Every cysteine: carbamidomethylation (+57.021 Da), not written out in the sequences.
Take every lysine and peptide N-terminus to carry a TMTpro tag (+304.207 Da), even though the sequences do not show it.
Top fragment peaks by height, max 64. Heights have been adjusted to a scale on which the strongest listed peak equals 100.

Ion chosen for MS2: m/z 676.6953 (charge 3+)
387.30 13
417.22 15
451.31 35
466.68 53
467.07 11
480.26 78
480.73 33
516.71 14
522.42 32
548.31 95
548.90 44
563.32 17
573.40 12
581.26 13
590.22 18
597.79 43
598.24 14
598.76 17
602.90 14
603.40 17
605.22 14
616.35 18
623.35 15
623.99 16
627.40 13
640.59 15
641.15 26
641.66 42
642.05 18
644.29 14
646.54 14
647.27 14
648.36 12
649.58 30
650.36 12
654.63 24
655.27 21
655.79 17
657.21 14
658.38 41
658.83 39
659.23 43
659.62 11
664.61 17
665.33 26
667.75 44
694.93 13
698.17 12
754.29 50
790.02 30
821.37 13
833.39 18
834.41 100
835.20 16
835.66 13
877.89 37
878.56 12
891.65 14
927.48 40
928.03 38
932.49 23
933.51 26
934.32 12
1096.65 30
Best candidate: DDAINVYVGQDFLVR [0.99]
Chemical formula: C85[13C]7H143N21[15N]2O28
Calculated mass: 2027.0648 Da
Intensity explained: 30%
Bond coverage: 9 of 14
Protein match: Choice-of-anchor A family protein (KY5_0764, A0A291Q2F1)
Protein's organism: Streptomyces formicae
Annotation:
387.30 13 y3
417.22 15 none
451.31 35 none
466.68 53 none
467.07 11 none
480.26 78 none
480.73 33 none
516.71 14 none
522.42 32 none
548.31 95 b7^2+
548.90 44 none
563.32 17 none
573.40 12 none
581.26 13 none
590.22 18 none
597.79 43 b8^2+
598.24 14 none
598.76 17 none
602.90 14 none
603.40 17 none
605.22 14 none
616.35 18 none
623.35 15 none
623.99 16 none
627.40 13 none
640.59 15 none
641.15 26 none
641.66 42 none
642.05 18 none
644.29 14 none
646.54 14 none
647.27 14 none
648.36 12 none
649.58 30 y5
650.36 12 none
654.63 24 none
655.27 21 y11^2+
655.79 17 none
657.21 14 none
658.38 41 none
658.83 39 none
659.23 43 none
659.62 11 none
664.61 17 none
665.33 26 none
667.75 44 none
694.93 13 none
698.17 12 none
754.29 50 none
790.02 30 none
821.37 13 b12^2+
833.39 18 b5
834.41 100 y7
835.20 16 none
835.66 13 none
877.89 37 b13^2+
878.56 12 none
891.65 14 none
927.48 40 b14^2+
928.03 38 none
932.49 23 b6
933.51 26 y8
934.32 12 y8 13C
1096.65 30 y9

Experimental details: Sampled organism(s): Streptomyces formicae. The protein sample was treated with trypsin for digestion. Fragmentation was carried out by CID, with Orbitrap Eclipse as the instrument. Fragment masses are of low resolution, good to about 0.5 m/z.